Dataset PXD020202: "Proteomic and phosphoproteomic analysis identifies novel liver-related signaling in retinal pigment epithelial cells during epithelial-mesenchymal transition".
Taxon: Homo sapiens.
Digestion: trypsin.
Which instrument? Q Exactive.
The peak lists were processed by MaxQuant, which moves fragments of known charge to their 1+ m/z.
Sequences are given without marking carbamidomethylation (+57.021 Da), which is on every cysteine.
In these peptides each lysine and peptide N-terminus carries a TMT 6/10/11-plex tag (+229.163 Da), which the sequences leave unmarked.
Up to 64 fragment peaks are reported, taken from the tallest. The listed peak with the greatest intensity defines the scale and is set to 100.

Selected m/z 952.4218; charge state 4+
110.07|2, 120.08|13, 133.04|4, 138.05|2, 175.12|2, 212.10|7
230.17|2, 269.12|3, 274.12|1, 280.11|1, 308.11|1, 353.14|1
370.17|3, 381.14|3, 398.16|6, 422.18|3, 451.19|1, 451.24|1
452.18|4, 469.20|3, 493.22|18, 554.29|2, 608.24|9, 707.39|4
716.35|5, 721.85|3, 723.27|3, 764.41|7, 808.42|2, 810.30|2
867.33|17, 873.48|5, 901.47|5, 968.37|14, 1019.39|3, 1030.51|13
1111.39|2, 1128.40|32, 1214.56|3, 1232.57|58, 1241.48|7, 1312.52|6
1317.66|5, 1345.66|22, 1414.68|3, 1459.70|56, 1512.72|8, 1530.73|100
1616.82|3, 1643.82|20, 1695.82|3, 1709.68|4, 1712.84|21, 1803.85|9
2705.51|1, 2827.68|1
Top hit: QTFTGHESDINAICFFPNGEAICTGSDDASCR, 99%
PTMs: only the fixed ones | Precursor error: -0.8 ppm | Bonds covered: 22 of 31 | Source protein: Guanine nucleotide-binding protein G(I)/G(S)/G(T) subunit beta-3 (GNB3, P16520) | Organism: Homo sapiens | Neutral mass: 3805.658 Da
Peak annotations: y1 = 175.12 | y3 = 422.18 | y4 = 493.22 | y5 = 608.24 | y6 = 723.27 | y7 = 810.30 | y8 = 867.33 | y9 = 968.37 | y10 = 1128.40 | y11 = 1241.48 | y12 = 1312.52 | y16 = 1709.68 | b4 = 707.39 | b5 = 764.41 | b6 = 901.47 | b6(2+) = 451.24 | b7 = 1030.51 | b9 = 1232.57 | b10 = 1345.66 | b11 = 1459.70 | b12 = 1530.73 | b13 = 1643.82 | b14 = 1803.85 | b9-H2O = 1214.56 | b12-H2O = 1512.72 | a6 = 873.48 | a10 = 1317.66 | PN internal = 212.10 | PNG internal = 269.12 | IC internal = 274.12 | CF-CO internal = 280.11 | CF internal = 308.11 | PNGE internal = 398.16 | PNGEA internal = 469.20 | imm H = 110.07 | imm F = 120.08 | imm C(cam) = 133.04 | tag ion = 230.17